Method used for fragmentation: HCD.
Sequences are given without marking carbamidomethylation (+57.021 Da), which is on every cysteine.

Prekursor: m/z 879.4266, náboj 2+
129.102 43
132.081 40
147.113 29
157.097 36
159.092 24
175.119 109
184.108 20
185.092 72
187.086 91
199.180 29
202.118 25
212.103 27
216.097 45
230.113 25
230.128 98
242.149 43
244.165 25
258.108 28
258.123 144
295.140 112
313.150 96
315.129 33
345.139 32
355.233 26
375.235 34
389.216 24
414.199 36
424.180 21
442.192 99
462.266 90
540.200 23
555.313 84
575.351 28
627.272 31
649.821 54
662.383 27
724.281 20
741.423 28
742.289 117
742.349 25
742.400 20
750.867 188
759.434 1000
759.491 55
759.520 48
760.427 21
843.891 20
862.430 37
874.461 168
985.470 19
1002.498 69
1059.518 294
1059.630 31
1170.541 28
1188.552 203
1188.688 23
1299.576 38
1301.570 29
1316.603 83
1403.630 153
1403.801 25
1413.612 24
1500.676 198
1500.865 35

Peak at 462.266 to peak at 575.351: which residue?
The separation is 113.085, consistent with leucine or isoleucine (L/I) at residue mass 113.084.

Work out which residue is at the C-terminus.
R, that is, arginine.

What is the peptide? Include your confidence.
AWPSQEGQN(+0.98)PSLSSIR [firm]

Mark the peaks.
175.12 -> y1; 375.24 -> y3; 462.27 -> y4; 575.35 -> y5; 662.38 -> y6; 759.43 -> y7; 874.46 -> y8; 750.87 -> y14 2+; 258.12 -> b2; 741.42 -> y7-H2O; 649.82 -> y12-H2O 2+; 742.35 -> y14-NH3 2+; 230.13 -> a2; 157.10 -> int. PS-CO; 185.09 -> int. PS; 216.10 -> int. SQ; 230.11 -> int. QE-CO; 258.11 -> int. QE; 295.14 -> int. PSQ-H2O; 313.15 -> int. PSQ; 315.13 -> int. QEG; 345.14 -> int. SQE; 442.19 -> int. PSQE; 627.27 -> int. PSQEGQ; 159.09 -> immonium W

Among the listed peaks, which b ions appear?
b2.